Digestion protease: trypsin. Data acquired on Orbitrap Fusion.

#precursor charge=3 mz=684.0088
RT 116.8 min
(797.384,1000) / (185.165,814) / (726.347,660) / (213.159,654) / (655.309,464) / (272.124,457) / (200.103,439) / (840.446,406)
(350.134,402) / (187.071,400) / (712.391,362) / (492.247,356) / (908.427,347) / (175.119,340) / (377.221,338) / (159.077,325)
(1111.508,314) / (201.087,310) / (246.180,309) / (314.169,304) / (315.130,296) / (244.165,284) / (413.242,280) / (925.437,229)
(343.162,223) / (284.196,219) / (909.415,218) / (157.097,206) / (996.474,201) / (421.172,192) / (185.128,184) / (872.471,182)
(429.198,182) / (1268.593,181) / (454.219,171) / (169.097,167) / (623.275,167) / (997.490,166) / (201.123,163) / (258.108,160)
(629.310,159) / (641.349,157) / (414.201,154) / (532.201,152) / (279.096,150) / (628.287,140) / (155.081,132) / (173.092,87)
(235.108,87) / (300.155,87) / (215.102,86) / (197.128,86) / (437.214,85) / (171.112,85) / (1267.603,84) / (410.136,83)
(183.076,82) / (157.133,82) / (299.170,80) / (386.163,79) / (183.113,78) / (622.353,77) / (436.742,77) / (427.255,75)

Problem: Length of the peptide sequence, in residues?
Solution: The peptide is 20 residues long.

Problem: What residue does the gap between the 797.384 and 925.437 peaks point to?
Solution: The separation is 128.053, consistent with glutamine (Q) at residue mass 128.059.

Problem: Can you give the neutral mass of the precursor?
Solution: Evaluating 3 × (m/z − 1.00728) gives 2049.005 Da.

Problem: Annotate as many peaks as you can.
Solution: 157.10 is GV internal; 157.13 is LA-CO internal; 159.08 is DA-CO internal; 173.09 is AE-CO internal; 183.08 is AE-H2O internal; 185.13 is LA internal; 185.17 is a2; 187.07 is DA internal; 200.10 is AQ internal; 201.09 is AE internal; 213.16 is b2; 215.10 is VD internal; 235.11 is AY internal; 246.18 is y2; 258.11 is DAA internal; 272.12 is GVD internal; 279.10 is YD internal; 284.20 is b3; 299.17 is AAGV internal; 300.16 is LDA internal; 314.17 is LAE internal; 315.13 is DAQ internal; 343.16 is AGVD internal; 350.13 is AYD internal; 377.22 is y3; 386.16 is DAQA internal; 410.14 is YDM internal; 413.24 is b4; 421.17 is AAYD internal; 427.26 is LAEL internal; 429.20 is AELD internal; 454.22 is y8-H2O(2+); 492.25 is y4; 641.35 is b6; 655.31 is y5; 712.39 is b7; 726.35 is y6; 797.38 is y7; 840.45 is b9; 908.43 is y8-NH3; 925.44 is y8; 996.47 is y9; 1111.51 is y10; 1267.60 is y12

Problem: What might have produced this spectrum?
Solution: VLAELDAAGVDAQAAYDMVK [0.99]